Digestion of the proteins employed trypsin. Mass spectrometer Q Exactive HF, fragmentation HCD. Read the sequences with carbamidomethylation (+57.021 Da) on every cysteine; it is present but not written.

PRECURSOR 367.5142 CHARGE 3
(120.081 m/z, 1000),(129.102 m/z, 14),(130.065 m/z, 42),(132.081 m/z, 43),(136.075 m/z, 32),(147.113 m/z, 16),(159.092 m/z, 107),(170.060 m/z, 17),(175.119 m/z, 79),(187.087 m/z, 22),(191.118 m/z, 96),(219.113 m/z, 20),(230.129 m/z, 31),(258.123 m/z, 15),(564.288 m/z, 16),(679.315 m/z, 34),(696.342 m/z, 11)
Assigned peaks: 175.12 y1, 696.34 y5, 219.11 b2, 564.29 y4-NH3, 679.32 y5-NH3, 191.12 a2, 230.13 internal AW-CO, 258.12 internal AW, 120.08 imm F, 136.08 imm Y, 159.09 imm W
Best hit: FAWDSYRR (prob. 90%)
PTMs: none; Calculated monoisotopic mass: 1099.5199 Da; Intensity explained: 90%; Backbone bonds with an ion: 3 of 7; Neutral mass: 1099.521 Da